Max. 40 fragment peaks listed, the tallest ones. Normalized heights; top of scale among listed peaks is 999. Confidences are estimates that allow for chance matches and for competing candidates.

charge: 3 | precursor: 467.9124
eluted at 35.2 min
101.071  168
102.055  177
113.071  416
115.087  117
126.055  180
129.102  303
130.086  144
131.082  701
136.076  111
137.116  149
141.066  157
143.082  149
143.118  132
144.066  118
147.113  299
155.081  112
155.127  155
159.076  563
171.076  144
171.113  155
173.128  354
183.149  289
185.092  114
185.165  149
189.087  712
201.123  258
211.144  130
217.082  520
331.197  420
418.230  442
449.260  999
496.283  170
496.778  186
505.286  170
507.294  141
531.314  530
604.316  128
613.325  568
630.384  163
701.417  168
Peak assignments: 147.113 y1 +K, 331.197 y3 +PS, 418.230 y4 +S, 531.314 y5 +L, 630.384 y6 +V, 701.417 y7 +A, 159.076 b2 +GT, 129.102 y1-H2O, 130.086 y1-NH3, 505.286 y10-H2O++, 613.325 y12-H2O++, 141.066 b2-H2O, 131.082 a2, 101.071 imm Q
Interpretation: GTDTQTPAVLSPSK (confidence 0.99)
Modifications: none | Calculated monoisotopic mass: 1400.7147 Da | Protein match: 28S rRNA (cytosine(4447)-C(5))-methyltransferase (NOP2, P46087) | Protein positions: 722-735 | Species: Homo sapiens | Observed mass: 1400.715 Da

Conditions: The sample was prepared from Homo sapiens. The sample: material: cells; strain: 143B.TK- and its rho0 derivative (mixed); method: SILAC labelling, Q Exactive; silac mix: rho0 cells versus parental 143B.TK- cells. The sample was digested using trypsin. Tandem mass spectra were obtained by HCD.